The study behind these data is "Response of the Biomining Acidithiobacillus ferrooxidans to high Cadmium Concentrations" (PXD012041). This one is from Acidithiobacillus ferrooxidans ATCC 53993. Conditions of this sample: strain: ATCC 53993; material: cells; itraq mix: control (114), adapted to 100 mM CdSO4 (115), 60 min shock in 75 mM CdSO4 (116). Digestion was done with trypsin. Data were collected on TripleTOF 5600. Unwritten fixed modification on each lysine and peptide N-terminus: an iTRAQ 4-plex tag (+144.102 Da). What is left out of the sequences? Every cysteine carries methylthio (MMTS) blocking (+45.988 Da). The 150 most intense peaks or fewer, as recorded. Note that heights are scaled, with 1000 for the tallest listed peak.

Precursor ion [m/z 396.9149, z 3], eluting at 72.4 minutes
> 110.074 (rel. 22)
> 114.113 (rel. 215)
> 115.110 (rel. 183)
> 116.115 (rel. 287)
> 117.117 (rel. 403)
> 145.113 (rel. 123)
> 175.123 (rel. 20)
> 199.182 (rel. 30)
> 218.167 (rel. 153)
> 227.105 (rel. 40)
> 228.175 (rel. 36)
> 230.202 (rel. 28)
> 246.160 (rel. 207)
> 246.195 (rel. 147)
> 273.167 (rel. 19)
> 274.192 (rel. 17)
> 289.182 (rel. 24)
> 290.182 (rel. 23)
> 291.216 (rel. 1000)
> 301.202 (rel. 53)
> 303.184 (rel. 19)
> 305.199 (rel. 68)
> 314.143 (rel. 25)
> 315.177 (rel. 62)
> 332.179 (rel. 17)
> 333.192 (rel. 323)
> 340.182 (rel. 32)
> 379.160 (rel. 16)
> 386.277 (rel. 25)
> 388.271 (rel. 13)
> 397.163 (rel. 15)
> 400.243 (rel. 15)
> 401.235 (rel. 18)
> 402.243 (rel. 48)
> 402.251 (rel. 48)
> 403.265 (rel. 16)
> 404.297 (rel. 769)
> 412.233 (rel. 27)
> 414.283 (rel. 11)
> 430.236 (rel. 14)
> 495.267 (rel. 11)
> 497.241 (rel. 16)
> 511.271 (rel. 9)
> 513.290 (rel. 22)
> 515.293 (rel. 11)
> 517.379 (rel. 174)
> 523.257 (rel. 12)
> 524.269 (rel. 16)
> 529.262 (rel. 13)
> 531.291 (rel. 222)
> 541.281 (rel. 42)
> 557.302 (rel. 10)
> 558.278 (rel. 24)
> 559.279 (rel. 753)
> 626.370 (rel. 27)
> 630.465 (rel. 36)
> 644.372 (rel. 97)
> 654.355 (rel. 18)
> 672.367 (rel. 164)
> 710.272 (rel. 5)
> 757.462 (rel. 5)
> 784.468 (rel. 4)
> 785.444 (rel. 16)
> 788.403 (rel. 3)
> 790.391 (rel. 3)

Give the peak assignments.
291.216 [y1], 404.297 [y2], 517.379 [y3], 630.465 [y4], 246.160 [b1], 333.192 [b2], 430.236 [b3], 559.279 [b4], 672.367 [b5], 785.444 [b6], 274.192 [y1-NH3], 315.177 [b2-H2O], 412.233 [b3-H2O], 541.281 [b4-H2O], 654.355 [b5-H2O], 305.199 [a2], 402.243 [a3], 531.291 [a4], 644.372 [a5], 114.113 [tag reporter], 115.110 [tag reporter], 116.115 [tag reporter], 117.117 [tag reporter]

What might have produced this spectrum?
TSPELLIK
Reliability: secure

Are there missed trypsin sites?
None.

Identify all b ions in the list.
b1, b2, b3, b4, b5 and b6.

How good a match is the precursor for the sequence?
Calculated m/z 396.9196 implies an error of -11.8 ppm.